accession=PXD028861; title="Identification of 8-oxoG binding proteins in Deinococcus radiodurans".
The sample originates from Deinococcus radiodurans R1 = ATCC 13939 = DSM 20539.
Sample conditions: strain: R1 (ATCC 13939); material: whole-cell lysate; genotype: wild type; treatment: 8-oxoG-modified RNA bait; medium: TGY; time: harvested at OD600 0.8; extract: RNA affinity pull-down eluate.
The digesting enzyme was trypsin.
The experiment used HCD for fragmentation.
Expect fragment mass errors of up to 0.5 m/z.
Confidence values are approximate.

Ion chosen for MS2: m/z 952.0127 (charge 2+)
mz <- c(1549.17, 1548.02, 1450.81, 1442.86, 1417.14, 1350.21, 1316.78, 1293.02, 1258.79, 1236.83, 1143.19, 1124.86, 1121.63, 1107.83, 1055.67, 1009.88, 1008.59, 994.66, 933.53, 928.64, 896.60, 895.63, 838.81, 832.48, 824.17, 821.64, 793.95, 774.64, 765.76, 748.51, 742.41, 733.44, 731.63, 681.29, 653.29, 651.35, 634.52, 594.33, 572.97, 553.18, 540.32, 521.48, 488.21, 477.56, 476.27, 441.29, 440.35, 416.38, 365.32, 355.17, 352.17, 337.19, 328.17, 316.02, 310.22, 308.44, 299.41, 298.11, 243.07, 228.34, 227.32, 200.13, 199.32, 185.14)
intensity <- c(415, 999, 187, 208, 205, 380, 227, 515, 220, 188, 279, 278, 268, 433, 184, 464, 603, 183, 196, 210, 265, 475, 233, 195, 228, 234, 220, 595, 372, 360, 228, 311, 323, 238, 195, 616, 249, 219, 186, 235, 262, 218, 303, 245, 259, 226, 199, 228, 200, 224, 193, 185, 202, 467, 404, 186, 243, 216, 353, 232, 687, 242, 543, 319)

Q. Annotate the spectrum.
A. 1548.02 [y15]; 227.32 [b2]; 1008.59 [y9]; 774.64 [y15²⁺]; 199.32 [a2]; 1293.02 [y12]; 895.63 [y8 or b9]; 1107.83 [y10]; 1549.17 [y15 13C]; 748.51 [y7]; 476.27 [y4]; 634.52 [y6]; 328.17 [a3]; 1450.81 [y14]

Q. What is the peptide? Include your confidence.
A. LIEPTGGQVIFNGTDITK
How sure: very high
Alternative assignments: none in contention

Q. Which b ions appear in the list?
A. b2.

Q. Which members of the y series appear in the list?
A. y4, y6, y7, y9, y10, y12, y14 and y15.